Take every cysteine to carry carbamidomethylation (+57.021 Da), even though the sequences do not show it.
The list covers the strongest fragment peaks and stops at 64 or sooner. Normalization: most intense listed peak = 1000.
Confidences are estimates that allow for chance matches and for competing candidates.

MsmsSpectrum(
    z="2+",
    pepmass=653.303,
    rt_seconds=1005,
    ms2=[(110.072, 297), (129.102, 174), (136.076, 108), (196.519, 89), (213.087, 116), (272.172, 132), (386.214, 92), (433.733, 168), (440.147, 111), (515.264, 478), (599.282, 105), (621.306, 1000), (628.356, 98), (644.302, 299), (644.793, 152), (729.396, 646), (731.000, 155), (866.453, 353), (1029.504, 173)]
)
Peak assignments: y2 +PR (272.17), y3 +N (386.21), y4 +K[+114.0429] (628.36), y5 +T (729.40), y6 +H (866.45), y6++ (433.73), y7 +Y (1029.50), y7++ (515.26), b3 +M[+15.9949]EY (440.15), b2-CH4SO (213.09), parent-CH4SO++ (621.31), parent-H2O++ (644.30), parent-NH3++ (644.79), Imm-H (110.07), Imm-Y (136.08)
Likeliest peptide: M[+15.9949]EYHTK[+114.0429]NPR (99%)
Modified residues: oxidation on M1 and a diglycine remnant of ubiquitin on K6
Formula: C54H84N18O18S
Explained intensity: 89%
Bonds covered: 6 of 8
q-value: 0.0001
Protein match: Huntingtin-interacting protein 1 (Hip1, Q8VD75)
Residues: 150-158
Species: Mus musculus
Observed mass: 1304.591 Da
Residues the ladder does not order: M1-E2, P8-R9

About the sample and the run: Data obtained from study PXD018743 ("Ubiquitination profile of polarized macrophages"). organism=Mus musculus. The sample: material: macrophages; treatment: vehicle (PBS); extract: K-ε-GG ubiquitin remnant peptide enrichment. Protease: trypsin. Recorded with HCD fragmentation (instrument: Q Exactive).